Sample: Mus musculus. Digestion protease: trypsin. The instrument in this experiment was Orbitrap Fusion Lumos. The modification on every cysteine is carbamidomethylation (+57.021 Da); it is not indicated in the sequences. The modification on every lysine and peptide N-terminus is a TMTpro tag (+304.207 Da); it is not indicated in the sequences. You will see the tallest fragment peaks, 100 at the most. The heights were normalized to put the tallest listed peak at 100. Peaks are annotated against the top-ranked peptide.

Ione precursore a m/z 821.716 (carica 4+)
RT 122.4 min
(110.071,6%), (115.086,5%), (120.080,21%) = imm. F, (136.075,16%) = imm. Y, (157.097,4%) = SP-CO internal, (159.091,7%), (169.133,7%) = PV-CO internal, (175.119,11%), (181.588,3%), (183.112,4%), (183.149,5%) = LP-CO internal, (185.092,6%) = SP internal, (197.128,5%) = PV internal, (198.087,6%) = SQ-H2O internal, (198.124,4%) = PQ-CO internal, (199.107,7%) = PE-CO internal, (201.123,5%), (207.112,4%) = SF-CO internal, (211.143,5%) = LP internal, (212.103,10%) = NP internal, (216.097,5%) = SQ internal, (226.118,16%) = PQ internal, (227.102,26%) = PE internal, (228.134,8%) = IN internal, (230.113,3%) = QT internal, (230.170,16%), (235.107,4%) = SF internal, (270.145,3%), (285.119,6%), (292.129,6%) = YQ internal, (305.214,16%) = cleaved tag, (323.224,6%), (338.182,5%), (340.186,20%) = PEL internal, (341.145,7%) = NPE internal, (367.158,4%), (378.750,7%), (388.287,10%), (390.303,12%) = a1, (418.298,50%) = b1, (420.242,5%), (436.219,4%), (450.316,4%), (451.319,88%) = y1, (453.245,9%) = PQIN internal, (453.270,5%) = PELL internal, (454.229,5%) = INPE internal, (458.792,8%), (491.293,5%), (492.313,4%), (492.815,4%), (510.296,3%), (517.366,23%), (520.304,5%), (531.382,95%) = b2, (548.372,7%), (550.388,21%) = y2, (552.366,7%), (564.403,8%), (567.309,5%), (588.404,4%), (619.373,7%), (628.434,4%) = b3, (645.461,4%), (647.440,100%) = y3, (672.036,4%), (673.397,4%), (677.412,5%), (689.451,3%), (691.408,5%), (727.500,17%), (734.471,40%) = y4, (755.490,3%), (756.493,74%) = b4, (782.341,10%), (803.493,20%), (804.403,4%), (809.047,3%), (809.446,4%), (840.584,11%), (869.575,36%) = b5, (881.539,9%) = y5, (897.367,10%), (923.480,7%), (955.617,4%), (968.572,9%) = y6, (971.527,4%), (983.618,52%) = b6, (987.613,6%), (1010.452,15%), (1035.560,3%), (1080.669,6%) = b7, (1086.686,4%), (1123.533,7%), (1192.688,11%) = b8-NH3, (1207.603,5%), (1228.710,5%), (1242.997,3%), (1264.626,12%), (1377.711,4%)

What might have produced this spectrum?
ILPQINPELLYQTSVSSQSFSPVK, probability 99%
Likely also present: LVPLLDTGDIIIDGGNSEYR, charge 3, m/z 822.11; its peaks: 175.119 y1; 338.182 y2; 517.366 b2; 727.500 b4; 782.341 y7; 840.584 b5; 897.367 y8; 955.617 b6; 1010.452 y9; 1123.533 y10; 1228.710 b9